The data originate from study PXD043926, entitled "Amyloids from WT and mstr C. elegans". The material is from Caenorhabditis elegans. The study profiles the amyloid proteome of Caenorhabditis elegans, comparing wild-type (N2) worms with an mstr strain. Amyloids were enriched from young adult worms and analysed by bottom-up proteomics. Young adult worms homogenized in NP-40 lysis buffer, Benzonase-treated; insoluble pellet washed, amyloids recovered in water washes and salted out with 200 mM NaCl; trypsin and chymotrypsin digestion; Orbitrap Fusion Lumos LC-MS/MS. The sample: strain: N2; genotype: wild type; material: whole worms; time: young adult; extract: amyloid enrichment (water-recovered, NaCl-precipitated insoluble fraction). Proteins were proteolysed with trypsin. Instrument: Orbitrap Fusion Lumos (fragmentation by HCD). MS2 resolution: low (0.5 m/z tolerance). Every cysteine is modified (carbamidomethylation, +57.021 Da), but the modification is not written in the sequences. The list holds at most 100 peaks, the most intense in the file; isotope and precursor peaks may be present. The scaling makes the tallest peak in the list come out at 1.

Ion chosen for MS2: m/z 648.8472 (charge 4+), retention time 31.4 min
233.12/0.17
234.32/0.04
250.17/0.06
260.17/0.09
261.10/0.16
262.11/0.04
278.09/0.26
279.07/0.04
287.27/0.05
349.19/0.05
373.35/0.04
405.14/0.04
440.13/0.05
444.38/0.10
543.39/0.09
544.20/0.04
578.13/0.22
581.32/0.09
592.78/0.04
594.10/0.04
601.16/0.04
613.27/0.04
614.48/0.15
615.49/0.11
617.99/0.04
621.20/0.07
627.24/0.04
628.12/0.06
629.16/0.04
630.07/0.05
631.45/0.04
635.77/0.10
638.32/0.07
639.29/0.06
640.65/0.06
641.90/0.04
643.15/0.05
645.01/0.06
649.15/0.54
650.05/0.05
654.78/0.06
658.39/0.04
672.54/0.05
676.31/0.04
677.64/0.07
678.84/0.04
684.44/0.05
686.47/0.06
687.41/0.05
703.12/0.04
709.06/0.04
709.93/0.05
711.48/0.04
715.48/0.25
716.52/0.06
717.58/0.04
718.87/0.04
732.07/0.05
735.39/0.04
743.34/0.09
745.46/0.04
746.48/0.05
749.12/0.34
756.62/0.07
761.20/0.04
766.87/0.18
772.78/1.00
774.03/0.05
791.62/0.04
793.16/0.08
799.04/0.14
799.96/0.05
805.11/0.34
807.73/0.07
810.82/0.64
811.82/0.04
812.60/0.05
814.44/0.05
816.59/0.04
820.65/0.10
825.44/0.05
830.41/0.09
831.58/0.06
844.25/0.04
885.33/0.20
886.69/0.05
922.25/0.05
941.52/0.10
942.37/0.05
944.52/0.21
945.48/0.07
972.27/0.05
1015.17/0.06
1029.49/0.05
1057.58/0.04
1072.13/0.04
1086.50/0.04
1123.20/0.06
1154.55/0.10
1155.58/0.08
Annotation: 260.17 -> y2; 373.35 -> y3; 444.38 -> y4; 543.39 -> y5; 614.48 -> y6; 715.48 -> y7; 830.41 -> y8; 944.52 -> y9; 1057.58 -> y10; 1154.55 -> y11; 578.13 -> y11 2+; 635.77 -> y12 2+; 820.65 -> y15 2+; 885.33 -> y16 2+; 941.52 -> y17 2+; 1072.13 -> y19 2+; 749.12 -> y20 3+; 772.78 -> y21 3+; 810.82 -> y22 3+; 278.09 -> b2; 349.19 -> b3; 261.10 -> b2-NH3; 544.20 -> y5 M+1; 716.52 -> y7 M+1; 831.58 -> y8 M+1; 945.48 -> y9 M+1; 1155.58 -> y11 M+1
Call: YNATNFLEKNKDPLNDTAVALLK
Probability: 0.99
Chemical formula: C116H186N30O37
Calculated mass: 2591.3595 Da
Error: +0.1 ppm
Bonds covered: 18 of 22
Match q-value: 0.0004
From protein: Myosin-3 (myo-3, P12844)
Position in protein: 593-615